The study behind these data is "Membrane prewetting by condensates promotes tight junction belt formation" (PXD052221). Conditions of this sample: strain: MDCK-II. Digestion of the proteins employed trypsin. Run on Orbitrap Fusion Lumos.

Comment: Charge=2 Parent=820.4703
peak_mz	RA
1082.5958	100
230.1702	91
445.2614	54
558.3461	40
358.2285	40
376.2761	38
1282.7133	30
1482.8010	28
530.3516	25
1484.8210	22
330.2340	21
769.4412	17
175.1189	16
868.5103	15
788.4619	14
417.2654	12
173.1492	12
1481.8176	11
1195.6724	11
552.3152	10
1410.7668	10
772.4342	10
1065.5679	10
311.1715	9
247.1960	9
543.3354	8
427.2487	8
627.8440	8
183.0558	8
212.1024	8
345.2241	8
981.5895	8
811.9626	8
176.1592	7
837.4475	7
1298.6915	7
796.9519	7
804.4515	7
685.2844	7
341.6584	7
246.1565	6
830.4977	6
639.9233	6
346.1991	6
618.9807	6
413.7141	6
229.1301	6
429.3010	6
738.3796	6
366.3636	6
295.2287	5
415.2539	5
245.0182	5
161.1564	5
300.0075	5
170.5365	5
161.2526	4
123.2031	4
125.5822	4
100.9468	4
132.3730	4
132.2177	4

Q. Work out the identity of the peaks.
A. 175.1189 [y1]; 246.1565 [y2]; 345.2241 [y3]; 772.4342 [y7]; 1082.5958 [y10]; 1195.6724 [y11]; 1282.7133 [y12]; 358.2285 [b1]; 445.2614 [b2]; 558.3461 [b3]; 769.4412 [b5]; 868.5103 [b6]; 981.5895 [b7]; 229.1301 [y2-NH3]; 1065.5679 [y10-NH3]; 427.2487 [b2-H2O]; 330.2340 [a1]; 417.2654 [a2]; 530.3516 [a3]; 811.9626 [prec-NH3++]; 212.1024 [int PN]; 311.1715 [int PNV]; 552.3152 [int PNVLQ]; 230.1702 [whole tag]

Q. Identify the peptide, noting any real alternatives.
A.
1) (tmt)-QSIPNVLQGEVAR (confident)

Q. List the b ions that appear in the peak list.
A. b1, b2, b3, b5, b6 and b7.

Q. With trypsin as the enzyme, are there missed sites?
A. Count: 0.

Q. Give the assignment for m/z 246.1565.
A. Assignment for m/z 246.1565: y2, i.e. the last 2 residues (AR), charge 1+.